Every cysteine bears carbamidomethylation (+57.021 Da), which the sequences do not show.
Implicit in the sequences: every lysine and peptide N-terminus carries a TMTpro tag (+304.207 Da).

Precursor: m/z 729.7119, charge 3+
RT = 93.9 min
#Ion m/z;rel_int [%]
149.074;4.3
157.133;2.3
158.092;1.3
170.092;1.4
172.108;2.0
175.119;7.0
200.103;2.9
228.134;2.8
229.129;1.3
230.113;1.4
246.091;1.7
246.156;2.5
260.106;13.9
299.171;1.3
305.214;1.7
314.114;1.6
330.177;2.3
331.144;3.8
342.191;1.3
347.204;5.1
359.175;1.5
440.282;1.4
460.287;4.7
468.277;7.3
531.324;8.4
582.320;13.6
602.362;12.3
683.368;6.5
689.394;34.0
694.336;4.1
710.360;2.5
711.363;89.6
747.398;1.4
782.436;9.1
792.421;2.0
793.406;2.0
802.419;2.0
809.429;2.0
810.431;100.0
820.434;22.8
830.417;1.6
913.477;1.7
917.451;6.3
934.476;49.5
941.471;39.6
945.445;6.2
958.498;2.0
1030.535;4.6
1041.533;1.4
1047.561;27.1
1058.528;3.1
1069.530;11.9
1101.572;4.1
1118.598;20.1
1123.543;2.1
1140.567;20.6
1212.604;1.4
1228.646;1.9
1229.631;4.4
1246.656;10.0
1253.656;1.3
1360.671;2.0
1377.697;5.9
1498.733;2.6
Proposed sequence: YNEVMQALNMSAALTAR
ID confidence: secure
Mods: only the fixed ones; Molecular formula: C87[13C]7H156N24[15N]2O29S2; Error: -0.4 ppm
Annotated peaks: 175.119 (y1+), 246.156 (y2+), 347.204 (y3+), 460.287 (y4+), 531.324 (y5+), 602.362 (y6+), 689.394 (y7+), 820.434 (y8+), 934.476 (y9+), 1047.561 (y10+), 1118.598 (y11+), 1246.656 (y12+), 1377.697 (y13+), 468.277 (b1+), 582.320 (b2+), 711.363 (b3+), 810.431 (b4+), 941.471 (b5+), 1069.530 (b6+), 1140.567 (b7+), 1253.656 (b8+), 1498.733 (b10+), 158.092 (y1-NH3+), 229.129 (y2-NH3+), 330.177 (y3-NH3+), 802.419 (y8-H2O+), 917.451 (y9-NH3+), 1030.535 (y10-NH3+), 1101.572 (y11-NH3+), 1228.646 (y12-H2O+), 1229.631 (y12-NH3+), 1360.671 (y13-NH3+), 694.336 (b3-NH3+), 792.421 (b4-H2O+), 793.406 (b4-NH3+), 1123.543 (b7-NH3+), 440.282 (a1+), 683.368 (a3+), 782.436 (a4+), 913.477 (a5+), 1041.533 (a6+), 172.108 (int QA-CO), 200.103 (int QA), 228.134 (int LN), 230.113 (int SAA), 246.091 (int NM), 260.106 (int MQ), 299.171 (int ALN), 331.144 (int MQA), 359.175 (int VMQ), 305.214 (intact tag)

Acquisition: Sample source (organism): Rattus norvegicus. Conditions of this sample: material: hippocampus; time: aged (70 weeks old at start); tmt mix: ethanol gavage and water gavage rats; fraction: 16. Digest: trypsin. Run on Q Exactive HF.